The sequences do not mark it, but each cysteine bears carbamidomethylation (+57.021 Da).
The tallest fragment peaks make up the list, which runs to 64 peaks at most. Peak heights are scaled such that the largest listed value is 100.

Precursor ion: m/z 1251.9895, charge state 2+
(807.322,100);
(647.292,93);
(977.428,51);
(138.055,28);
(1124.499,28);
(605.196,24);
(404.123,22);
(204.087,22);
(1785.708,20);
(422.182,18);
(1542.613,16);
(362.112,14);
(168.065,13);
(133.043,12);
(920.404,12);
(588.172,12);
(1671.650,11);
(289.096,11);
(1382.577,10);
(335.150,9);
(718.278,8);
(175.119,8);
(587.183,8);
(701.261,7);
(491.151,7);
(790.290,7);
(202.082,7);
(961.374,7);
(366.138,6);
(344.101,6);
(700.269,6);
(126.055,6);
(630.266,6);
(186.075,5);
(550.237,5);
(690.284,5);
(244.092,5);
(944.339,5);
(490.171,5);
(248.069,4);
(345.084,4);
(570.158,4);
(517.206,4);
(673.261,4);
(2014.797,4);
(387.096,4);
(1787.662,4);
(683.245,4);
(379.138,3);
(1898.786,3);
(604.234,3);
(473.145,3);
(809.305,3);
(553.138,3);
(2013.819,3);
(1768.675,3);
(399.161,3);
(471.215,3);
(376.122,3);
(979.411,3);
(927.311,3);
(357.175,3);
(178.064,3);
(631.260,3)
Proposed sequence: NSCQDINECEEFGICPQSCR [very high, 99%]
PTMs: only the fixed ones
Molecular formula: C97H151N31O39S4
Monoisotopic mass: 2501.9668 Da
Error: -1.0 ppm
Backbone bonds with an ion: 17 of 19
Peak identities: imm. C(cam) = 133.04, y1 = 175.12, b2 = 202.08, internal QD = 244.09, internal SC = 248.07, internal CQ = 289.10, y2 = 335.15, b3-H2O = 344.10, b3-NH3 = 345.08, internal QDI = 357.18, b3 = 362.11, internal CQD = 404.12, y3 = 422.18, b4-NH3 = 473.15, b4 = 490.17, internal SCQD = 491.15, internal CQDI = 517.21, y4 = 550.24, b5-H2O = 587.18, b5-NH3 = 588.17, b5 = 605.20, y5-NH3 = 630.27, y5 = 647.29, a6 = 690.28, b6-H2O = 700.27, b6-NH3 = 701.26, b6 = 718.28, y6-NH3 = 790.29, y6 = 807.32, y7 = 920.40, b8-NH3 = 944.34, b8 = 961.37, y8 = 977.43, y9 = 1124.50, y11 = 1382.58, y12 = 1542.61, y13 = 1671.65, y14-NH3 = 1768.68, y14 = 1785.71, y15 = 1898.79, y16 = 2013.82

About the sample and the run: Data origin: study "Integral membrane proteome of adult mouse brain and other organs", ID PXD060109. Origin (species): Mus musculus. Sample conditions: genotype: wild type; material: kidney; extract: integral membrane fraction (carbonate-extracted); time: adult. Peptides were produced with trypsin as the protease.